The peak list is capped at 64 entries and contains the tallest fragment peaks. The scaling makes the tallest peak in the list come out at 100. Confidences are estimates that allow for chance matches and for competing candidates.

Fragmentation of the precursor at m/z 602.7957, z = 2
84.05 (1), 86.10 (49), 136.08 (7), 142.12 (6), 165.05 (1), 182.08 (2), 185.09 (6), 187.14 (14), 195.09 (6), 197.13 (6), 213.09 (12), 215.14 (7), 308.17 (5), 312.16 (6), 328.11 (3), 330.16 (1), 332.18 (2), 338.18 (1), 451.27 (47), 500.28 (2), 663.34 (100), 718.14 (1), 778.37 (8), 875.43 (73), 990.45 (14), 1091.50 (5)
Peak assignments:
ion	m/z
immonium L/I	86.10
immonium Y	136.08
y1	182.08
DP-CO internal	185.09
a2	187.14
b2-H2O	197.13
DP internal	213.09
b2	215.14
b3-H2O	312.16
DPD internal	328.11
b3	330.16
y5++	332.18
y2	338.18
y3	451.27
y5	663.34
y6	778.37
y7	875.43
y8	990.45
y9	1091.50
Call: ITDPDPDIRY
Match probability: 99%
Explained intensity: 94%
Backbone bonds with an ion: 8 of 9
Measured neutral mass: 1203.577 Da
Order not fixed by the main ion series: P6-D7

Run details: Species sampled: Homo sapiens. Experimental condition: extract: MHC class I immunoprecipitated peptides. Digestion enzyme: none used. The instrument was orbitrap.